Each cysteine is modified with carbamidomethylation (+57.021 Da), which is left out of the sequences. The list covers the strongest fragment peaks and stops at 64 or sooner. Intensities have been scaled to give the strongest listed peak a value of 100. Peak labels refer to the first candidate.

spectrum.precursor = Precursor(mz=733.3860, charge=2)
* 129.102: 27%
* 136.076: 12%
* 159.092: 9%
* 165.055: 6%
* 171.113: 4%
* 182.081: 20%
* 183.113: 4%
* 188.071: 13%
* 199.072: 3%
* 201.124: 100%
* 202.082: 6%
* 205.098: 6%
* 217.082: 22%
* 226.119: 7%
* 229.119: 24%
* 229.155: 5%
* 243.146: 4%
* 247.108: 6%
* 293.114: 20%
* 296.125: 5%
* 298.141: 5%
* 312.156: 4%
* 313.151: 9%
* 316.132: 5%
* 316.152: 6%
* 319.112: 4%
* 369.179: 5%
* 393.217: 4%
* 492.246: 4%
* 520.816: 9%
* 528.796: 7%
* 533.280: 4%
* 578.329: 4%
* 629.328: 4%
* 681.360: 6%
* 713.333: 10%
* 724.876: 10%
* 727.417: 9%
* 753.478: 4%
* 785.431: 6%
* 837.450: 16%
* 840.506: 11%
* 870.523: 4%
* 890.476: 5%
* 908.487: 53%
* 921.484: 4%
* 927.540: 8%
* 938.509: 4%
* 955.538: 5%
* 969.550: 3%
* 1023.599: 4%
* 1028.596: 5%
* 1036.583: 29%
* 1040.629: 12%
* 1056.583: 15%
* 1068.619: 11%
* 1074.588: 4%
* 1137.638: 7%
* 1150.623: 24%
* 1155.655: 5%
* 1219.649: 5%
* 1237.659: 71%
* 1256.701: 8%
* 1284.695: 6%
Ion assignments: a2 201.124 | y11 1237.659 | y8 908.487 | y9 1036.583 | b2 229.119 | y10 1150.623 | int SE 217.082 | y2-H2O 293.114 | y1 182.081 | y7 837.450 | a10 1040.629 | imm Y 136.076 | b10 1068.619 | parent-NH3(2+) 724.876 | a9 927.540 | a12 1256.701 | b11-H2O 1137.638 | int SN 202.082 | b3 316.152 | b12 1284.695 | b7 785.431 | y11-H2O 1219.649 | y8-H2O 890.476 | b11 1155.655 | b9 955.538 | b3-H2O 298.141 | int NK 243.146 | b11(2+) 578.329 | b7(2+) 393.217 | b9-NH3 938.509 | int LG 171.113 | b6 629.328 | int SE-H2O 199.072
ID: DISNKARLGLSEY, 99%
Chemical formula: C63H104N18O22 | Calculated monoisotopic mass: 1464.7573 Da | Mass error: +0.1 ppm | Cleavages seen: 10 of 12 | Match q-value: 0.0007 | Neutral mass: 1464.757 Da | Order taken from the database: D1-I2, L8-G9

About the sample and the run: Organism of origin: Caenorhabditis elegans. Experimental condition: strain: syp-4::ha(ie29); gfp::cosa-1(meIs8); genotype: HA-tagged SYP-4, GFP-tagged COSA-1; material: meiotic nuclei from germline; time: young adult (48 hours after L1); medium: peptone-enriched nematode growth medium with E. coli OP50; treatment: bait: anti-HA antibody (SYP-4::HA); extract: anti-HA immunoprecipitation, in-gel digestion. The digestion used chymotrypsin.